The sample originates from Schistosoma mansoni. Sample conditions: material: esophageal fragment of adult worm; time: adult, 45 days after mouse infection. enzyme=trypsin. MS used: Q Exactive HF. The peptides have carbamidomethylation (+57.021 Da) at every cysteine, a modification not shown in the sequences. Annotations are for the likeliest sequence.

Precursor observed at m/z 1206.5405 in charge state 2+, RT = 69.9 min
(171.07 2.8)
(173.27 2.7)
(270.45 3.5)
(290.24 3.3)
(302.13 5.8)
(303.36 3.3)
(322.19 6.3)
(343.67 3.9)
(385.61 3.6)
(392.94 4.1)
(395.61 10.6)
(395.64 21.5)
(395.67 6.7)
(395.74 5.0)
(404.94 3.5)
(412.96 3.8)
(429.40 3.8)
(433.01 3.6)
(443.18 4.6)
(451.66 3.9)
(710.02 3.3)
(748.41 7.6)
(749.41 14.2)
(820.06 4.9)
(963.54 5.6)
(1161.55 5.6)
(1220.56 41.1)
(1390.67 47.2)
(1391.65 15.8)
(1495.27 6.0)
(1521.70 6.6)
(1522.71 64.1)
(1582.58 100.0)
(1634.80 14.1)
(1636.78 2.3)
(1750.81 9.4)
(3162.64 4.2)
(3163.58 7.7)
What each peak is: y(2) +FR = 322.19, y(6) = 748.41, y(10) = 1220.56, y(12) +GI = 1390.67, y(13) +M = 1521.70, y(14) +I = 1634.80, b(4)-H2O = 443.18, internal TEA = 302.13
Match: ETTEAMDIMGINNEDQNAIFR
Estimated probability: 90%
Also possible: -
Modified residues: none
Calculated mass: 2411.0733 Da
Precursor error: -2.9 ppm
Explained intensity: 29%
Cleavages seen: 6 of 20
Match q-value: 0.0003
Observed mass: 2411.066 Da
Residues whose order the peaks leave open: E1-D7, G10-I11, N12-D15, Q16-I19, F20-R21